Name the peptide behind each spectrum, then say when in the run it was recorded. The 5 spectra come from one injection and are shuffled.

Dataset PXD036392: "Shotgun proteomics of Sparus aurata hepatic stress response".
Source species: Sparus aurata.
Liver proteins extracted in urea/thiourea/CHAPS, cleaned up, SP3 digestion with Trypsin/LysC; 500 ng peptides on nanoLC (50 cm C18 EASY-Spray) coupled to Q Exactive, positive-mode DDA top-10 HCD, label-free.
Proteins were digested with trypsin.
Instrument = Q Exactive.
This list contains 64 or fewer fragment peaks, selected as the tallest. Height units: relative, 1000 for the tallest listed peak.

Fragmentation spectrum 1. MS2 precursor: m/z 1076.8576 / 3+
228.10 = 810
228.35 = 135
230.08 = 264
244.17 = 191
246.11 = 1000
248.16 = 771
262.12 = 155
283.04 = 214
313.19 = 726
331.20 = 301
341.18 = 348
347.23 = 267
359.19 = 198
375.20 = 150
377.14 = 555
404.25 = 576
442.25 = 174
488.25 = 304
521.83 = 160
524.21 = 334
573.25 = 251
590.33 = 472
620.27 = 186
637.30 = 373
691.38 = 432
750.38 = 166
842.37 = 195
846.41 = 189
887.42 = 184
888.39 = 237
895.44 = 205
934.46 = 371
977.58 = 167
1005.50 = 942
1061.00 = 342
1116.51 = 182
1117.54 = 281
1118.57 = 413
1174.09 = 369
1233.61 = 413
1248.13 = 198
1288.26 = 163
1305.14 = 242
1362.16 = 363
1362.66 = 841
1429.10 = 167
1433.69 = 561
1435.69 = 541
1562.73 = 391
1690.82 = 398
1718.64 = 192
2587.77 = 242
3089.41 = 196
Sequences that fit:
1) SGTIFDNFLITDDVKEAEDIANETWGVTK, 99%
Labelled peaks: 248.16: y2 +TK | 347.23: y3 +V | 404.25: y4 +G | 590.33: y5 +W | 691.38: y6 +T | 934.46: y8 +NE | 1005.50: y9 +A | 1118.57: y10 +I | 1233.61: y11 +D | 1362.66: y12 +E | 1433.69: y13 +A | 1562.73: y14 +E | 1690.82: y15 +K | 895.44: y16^2 +V | 1061.00: y19^2 +TDD | 1117.54: y20^2 +I | 1174.09: y21^2 +L | 1362.16: y24^2 +DNF | 1435.69: y25^2 +F | 246.11: b3 +SGT | 359.19: b4 +I | 228.10: b3-18 | 341.18: b4-18 | 488.25: b5-18 | 331.20: a4 | 230.08: internal DN | 262.12: internal NF | 375.20: internal NFL | 377.14: internal FDN | 524.21: internal FDNF
Recorded at 148.4 min

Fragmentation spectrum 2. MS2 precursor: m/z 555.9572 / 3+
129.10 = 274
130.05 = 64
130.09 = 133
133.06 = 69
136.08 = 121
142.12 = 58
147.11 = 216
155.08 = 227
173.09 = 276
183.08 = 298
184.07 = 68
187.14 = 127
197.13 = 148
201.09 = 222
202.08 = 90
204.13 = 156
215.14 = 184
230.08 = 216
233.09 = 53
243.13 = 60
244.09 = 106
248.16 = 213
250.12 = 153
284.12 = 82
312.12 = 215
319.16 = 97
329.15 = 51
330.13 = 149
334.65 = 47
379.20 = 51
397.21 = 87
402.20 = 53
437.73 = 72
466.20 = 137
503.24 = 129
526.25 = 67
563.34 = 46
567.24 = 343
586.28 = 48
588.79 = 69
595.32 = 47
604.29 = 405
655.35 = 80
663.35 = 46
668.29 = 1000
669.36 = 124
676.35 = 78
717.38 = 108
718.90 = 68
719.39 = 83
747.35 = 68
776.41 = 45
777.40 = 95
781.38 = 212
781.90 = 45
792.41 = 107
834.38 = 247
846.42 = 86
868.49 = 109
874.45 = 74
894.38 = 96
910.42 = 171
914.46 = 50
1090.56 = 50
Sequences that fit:
1) NDVGLRHPTGELETK, 99%
Labelled peaks: 147.11: y1 +K | 248.16: y2 +T | 676.35: y6 | 777.40: y7 +T | 874.45: y8 +P | 437.73: y8^2 | 669.36: y12^2 | 718.90: y13^2 +V | 776.41: y14^2 +D | 230.08: b2 +ND | 329.15: b3 +V | 655.35: b6 +GLR | 792.41: b7 +H | 588.79: b11^2 | 129.10: y1-18 | 130.09: y1-17 | 312.12: b3-17 | 202.08: a2 | 719.39: y13^2+i
Another precursor seems to contribute: EAEITTM[Oxidation]DGK (2+, m/z 555.75): 201.09: b2 | 204.13: y2 | 319.16: y3 | 330.13: b3 | 466.20: y4 | 567.24: y5 | 668.29: y6 | 781.38: y7 | 910.42: y8
Recorded at 26.0 min

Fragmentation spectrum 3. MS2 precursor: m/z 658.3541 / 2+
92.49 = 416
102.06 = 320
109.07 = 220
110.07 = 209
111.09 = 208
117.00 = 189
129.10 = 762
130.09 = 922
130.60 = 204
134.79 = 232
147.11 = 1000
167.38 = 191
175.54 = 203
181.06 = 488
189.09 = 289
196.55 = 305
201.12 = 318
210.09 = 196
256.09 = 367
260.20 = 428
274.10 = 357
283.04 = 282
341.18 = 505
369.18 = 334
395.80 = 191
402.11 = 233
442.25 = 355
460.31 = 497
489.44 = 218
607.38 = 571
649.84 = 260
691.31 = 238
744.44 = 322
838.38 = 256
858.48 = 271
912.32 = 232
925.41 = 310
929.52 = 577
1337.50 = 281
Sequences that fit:
1) ESGLANHFSLLK, 99%
Labelled peaks: 147.11: y1 +K | 260.20: y2 +L | 460.31: y4 +SL | 607.38: y5 +F | 744.44: y6 +H | 858.48: y7 +N | 929.52: y8 +A | 274.10: b3 +ESG | 129.10: y1-18 | 130.09: y1-17 | 256.09: b3-18 | 369.18: b4-18 | 691.31: b7-18 | 838.38: b8-18 | 925.41: b9-18 | 102.06: a1 | 189.09: a2 | 649.84: prec-17^2 | 201.12: internal SL | 110.07: imm. H
Recorded at 70.8 min

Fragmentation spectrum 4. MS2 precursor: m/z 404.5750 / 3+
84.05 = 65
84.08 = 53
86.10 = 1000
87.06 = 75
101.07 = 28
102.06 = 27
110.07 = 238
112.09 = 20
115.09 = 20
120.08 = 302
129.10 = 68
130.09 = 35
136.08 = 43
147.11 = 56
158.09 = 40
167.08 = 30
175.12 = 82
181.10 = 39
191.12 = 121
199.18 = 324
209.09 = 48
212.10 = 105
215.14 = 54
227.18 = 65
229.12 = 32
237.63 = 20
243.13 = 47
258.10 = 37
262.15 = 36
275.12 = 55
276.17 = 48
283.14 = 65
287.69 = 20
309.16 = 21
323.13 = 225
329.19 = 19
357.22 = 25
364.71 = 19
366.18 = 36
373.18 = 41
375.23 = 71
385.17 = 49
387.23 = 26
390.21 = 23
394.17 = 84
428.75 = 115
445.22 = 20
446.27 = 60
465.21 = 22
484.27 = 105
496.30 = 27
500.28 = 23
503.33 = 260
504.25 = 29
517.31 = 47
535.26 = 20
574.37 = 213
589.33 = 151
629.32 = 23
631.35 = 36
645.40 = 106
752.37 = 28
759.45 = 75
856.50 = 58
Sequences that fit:
1) LIEPNAAVTRK, 99%
Labelled peaks: 147.11: y1 +K | 503.33: y4 +VTR | 574.37: y5 +A | 287.69: y5^2 | 645.40: y6 +A | 759.45: y7 +N | 856.50: y8 +P | 428.75: y8^2 | 227.18: b2 +LI | 129.10: y1-18 | 130.09: y1-17 | 387.23: y3-17 | 484.27: y9-18^2 | 199.18: a2 | 212.10: internal PN | 215.14: internal IE-28 | 243.13: internal IE | 283.14: internal PNA | 357.22: internal VTR | 84.05: imm. E-18 | 84.08: imm. K-17 | 86.10: imm. L/I | 87.06: imm. N | 102.06: imm. E | 112.09: imm. R-17
Recorded at 25.9 min

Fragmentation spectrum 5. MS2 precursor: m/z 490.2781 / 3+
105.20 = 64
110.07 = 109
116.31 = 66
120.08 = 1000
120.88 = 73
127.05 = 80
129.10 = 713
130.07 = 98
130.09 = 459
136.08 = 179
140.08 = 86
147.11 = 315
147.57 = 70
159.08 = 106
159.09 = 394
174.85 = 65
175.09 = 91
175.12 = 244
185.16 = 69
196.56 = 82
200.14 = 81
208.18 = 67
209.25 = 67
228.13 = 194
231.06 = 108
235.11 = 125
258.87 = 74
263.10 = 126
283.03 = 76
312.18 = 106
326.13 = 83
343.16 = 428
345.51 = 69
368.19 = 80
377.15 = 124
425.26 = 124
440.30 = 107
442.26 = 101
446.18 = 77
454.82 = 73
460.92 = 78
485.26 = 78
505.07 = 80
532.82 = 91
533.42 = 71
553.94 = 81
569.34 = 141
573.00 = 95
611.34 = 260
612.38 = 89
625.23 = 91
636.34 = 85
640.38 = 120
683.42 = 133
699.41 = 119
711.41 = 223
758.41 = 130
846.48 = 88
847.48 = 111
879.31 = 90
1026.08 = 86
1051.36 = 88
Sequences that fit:
1) RLLGEAAFWLHR, 99%
Labelled peaks: 175.12: y1 +R | 312.18: y2 +H | 425.26: y3 +L | 611.34: y4 +W | 758.41: y5 +F | 440.30: b4 | 569.34: b5 +E | 640.38: b6 +A | 711.41: b7 +A | 612.38: a6 | 683.42: a7 | 110.07: imm. H | 120.08: imm. F | 159.09: imm. W
Recorded at 95.0 min